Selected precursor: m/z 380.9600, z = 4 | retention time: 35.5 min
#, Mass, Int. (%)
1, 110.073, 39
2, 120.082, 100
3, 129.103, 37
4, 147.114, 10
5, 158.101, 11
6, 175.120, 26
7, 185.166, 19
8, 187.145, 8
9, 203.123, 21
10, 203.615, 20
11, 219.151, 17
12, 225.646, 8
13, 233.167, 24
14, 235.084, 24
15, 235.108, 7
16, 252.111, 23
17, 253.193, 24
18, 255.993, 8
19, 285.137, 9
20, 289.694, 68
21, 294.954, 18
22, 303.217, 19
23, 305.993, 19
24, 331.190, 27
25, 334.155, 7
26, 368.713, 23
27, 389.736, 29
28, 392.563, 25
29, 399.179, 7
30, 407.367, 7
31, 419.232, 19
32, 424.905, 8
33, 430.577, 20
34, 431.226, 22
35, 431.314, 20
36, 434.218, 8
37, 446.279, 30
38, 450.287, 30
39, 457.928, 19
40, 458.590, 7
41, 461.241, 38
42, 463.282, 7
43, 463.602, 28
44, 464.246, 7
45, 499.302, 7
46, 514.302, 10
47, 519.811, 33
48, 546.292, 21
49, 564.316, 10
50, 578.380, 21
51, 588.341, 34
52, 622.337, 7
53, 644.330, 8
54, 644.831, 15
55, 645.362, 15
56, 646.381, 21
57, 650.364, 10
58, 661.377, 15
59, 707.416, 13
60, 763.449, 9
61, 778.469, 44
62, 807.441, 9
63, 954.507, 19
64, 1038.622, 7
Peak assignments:
mz,ion
110.073,immonium H
120.082,immonium F
129.103,y1-H2O
147.114,y1
203.123,a2
285.137,int(HF)
289.694,y4++
303.217,y2
389.736,y6++
392.563,y9+++
431.314,y3
446.279,y7++
461.241,int(FIAE)
519.811,y8++
578.380,y4
588.341,y9++
707.416,y5
778.469,y6
1038.622,y8
Proposed peptides:
#1 MVN(deam)HFIAEFKRK 98%
Elemental formula: C70H109N19O17S; Intensity explained: 47%; Backbone bonds with an ion: 9 of 11; Source protein: Heat shock cognate 71 kDa protein (HSPA8, P11142); Taxon: Homo sapiens; Observed mass: 1519.811 Da

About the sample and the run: The sample was obtained from Homo sapiens. The digest was prepared with trypsin. MS2 fragmentation method: HCD.